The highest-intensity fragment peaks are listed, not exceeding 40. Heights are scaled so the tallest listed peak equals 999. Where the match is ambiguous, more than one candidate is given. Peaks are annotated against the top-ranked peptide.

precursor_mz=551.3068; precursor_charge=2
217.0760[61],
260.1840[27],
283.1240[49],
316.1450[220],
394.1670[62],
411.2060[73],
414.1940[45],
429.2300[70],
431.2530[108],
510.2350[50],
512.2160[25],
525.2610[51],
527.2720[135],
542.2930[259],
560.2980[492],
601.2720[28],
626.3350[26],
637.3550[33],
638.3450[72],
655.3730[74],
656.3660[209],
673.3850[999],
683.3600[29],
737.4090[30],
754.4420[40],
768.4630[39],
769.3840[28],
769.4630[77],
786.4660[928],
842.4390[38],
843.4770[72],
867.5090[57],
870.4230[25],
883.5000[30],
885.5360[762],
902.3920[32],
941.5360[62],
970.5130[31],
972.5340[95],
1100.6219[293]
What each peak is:
431.25 → y4
560.30 → y5
673.39 → y6
786.47 → y7
885.54 → y8
217.08 → b2
316.15 → b3
429.23 → b4
842.44 → b8
970.51 → b9
655.37 → y6-H2O
656.37 → y6-NH3
768.46 → y7-H2O
867.51 → y8-H2O
542.29 → precursor-H2O++
414.19 → internal LENG
Proposed peptides:
  SEVILENGKL (confident, 99%)
Elemental formula: C48H84N12O17
Error: -7.9 ppm
Source protein: Integrin beta-1 (ITGB1, P05556)
Position in protein: 380-389
Species: Homo sapiens
Stretches of unproven order: S1-E2, N7-G8

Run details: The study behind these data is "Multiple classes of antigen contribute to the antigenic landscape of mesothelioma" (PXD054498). Species sampled: Homo sapiens. These peptides were analyzed without prior protease digestion. Mass spectrometer: Bruker Daltonics timsTOF series.